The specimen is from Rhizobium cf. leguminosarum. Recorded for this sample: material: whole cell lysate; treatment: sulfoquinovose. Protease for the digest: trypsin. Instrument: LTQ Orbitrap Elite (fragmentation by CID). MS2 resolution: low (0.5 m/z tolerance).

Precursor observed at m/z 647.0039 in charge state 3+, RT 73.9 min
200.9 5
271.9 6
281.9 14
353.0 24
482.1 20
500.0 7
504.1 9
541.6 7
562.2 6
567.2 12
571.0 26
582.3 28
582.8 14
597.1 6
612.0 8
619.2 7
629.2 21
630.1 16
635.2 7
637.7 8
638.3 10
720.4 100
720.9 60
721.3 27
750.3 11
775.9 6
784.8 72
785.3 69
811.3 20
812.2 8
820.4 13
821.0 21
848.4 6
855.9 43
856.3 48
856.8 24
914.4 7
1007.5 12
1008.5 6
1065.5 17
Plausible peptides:
1) EVAAEFERPVMLYSIGK 99%
PTMs: none
Calculated mass: 1937.9921 Da
Share of listed intensity explained: 56%
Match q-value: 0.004
What each peak is:
ion	m/z
y12++	720.4
y13++	784.8
y15++	856.3
y10++	582.3
y15+++	571.0
b4-H2O+	353.0
b6-H2O+	629.2
y7+	811.3
b5-H2O+	482.1
y14++	820.4
y9+	1007.5
y5+	567.2
y11-NH3++ or y11-H2O++	638.3
y9++	504.1
y7+ 13C	812.2
b5+	500.0
b8-H2O+	914.4
a6+	619.2
y13-H2O++	775.9
y9+ 13C	1008.5
a2+	200.9